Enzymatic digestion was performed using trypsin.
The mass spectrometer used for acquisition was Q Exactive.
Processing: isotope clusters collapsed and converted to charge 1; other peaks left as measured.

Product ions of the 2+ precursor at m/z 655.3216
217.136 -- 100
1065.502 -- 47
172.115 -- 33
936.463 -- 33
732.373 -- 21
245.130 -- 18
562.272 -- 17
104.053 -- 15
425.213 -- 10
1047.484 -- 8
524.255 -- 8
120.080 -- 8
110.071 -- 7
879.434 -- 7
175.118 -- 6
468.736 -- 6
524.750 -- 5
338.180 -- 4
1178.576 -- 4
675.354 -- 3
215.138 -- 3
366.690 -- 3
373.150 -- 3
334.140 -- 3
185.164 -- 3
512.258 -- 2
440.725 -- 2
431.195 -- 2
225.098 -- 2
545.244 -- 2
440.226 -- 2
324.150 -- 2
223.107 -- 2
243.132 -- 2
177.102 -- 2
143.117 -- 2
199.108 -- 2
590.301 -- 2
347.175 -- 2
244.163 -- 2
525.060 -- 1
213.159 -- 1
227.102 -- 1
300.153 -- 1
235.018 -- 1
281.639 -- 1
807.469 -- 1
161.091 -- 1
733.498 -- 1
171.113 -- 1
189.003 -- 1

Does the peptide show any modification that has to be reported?
No, there is none to report.

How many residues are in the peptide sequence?
Residues: 11.

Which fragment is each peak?
175.118 y1 +R; 338.180 y2 +Y; 425.213 y3 +S; 562.272 y4 +H; 675.354 y5 +I; 732.373 y6 +G; 366.690 y6^2; 879.434 y7 +F; 440.226 y7^2; 936.463 y8 +G; 468.736 y8^2; 1065.502 y9 +E; 1178.576 y10 +I; 245.130 b2 +MI; 431.195 b4 +EG; 545.244 y4-NH3; 1047.484 y9-H2O; 524.255 y9-H2O^2; 524.750 y9-NH3^2; 217.136 a2; 143.117 internal GI-CO; 171.113 internal GI; 215.138 internal IE-CO; 225.098 internal HS; 243.132 internal IE; 300.153 internal IEG; 334.140 internal EGF; 104.053 immonium M; 110.071 immonium H; 120.080 immonium F; 440.725 y7^2 iso1

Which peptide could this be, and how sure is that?
MIEGFGIHSYR (0.99)